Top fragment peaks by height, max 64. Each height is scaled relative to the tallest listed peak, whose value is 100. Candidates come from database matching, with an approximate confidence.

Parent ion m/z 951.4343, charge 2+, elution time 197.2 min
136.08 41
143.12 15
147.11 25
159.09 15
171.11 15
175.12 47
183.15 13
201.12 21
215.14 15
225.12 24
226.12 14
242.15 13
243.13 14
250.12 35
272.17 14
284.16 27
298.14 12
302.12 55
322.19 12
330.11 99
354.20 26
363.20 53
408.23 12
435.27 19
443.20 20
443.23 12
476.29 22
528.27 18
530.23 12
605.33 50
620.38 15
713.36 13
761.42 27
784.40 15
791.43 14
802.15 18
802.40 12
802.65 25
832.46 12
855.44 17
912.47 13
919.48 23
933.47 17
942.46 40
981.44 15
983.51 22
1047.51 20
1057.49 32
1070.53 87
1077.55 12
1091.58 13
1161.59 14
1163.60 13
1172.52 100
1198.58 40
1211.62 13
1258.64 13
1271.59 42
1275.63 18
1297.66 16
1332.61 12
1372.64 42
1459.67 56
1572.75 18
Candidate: TC[+125.0477]LSTVDDSAAYDLFR (very strong, 99%)
Calculated mass: 1900.8513 Da | Precursor error: +1.4 ppm | Backbone bonds with an ion: 13 of 15 | Source protein: D19B (D19B, O18387) | Location: 15-30 | Observed mass: 1900.854 Da | Order not fixed by the main ion series: T1-C2, Y12-D13
Peaks accounted for:
imm(Y) 136.08
y1 175.12
internal-LS 201.12
a2 302.12
y2 322.19
b2 330.11
y3 435.27
b3 443.20
b4 530.23
y5 713.36
y6 784.40
y7 855.44
y8 942.46
y9 1057.49
y10 1172.52
y11 1271.59
y12 1372.64
y13 1459.67
y14 1572.75

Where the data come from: Species of origin: Drosophila melanogaster. Experimental condition: strain: S2R+; material: cells; genotype: control knockdown (lacZ dsRNA). Enzyme: trypsin. Acquired on Q Exactive Plus with HCD.